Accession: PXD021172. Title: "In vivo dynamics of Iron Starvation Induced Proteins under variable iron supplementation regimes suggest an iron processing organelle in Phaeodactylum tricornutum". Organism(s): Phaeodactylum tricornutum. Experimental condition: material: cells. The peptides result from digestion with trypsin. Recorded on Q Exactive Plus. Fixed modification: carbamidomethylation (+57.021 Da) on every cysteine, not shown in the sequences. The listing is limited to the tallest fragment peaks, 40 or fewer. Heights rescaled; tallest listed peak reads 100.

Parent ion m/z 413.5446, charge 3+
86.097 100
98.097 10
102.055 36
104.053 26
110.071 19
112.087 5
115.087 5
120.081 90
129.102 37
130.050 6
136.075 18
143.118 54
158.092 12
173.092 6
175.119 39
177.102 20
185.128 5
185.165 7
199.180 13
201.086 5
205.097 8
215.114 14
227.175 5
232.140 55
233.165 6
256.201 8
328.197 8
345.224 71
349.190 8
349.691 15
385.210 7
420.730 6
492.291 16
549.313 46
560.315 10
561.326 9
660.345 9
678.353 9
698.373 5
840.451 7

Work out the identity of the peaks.
175.119 (y1), 232.140 (y2), 345.224 (y3), 492.291 (y4), 549.313 (y5), 678.353 (y6), 158.092 (y1-17), 215.114 (y2-17), 328.197 (y3-17), 660.345 (y6-18), 173.092 (internal TA), 177.102 (internal GF-28), 201.086 (internal AE), 205.097 (internal GF), 86.097 (imm L/I), 102.055 (imm E), 104.053 (imm M), 112.087 (imm R-17), 120.081 (imm F)

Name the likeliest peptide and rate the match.
#1 MKETAEGFLGR (prob. 0.98)

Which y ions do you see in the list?
y1, y2, y3, y4, y5 and y6.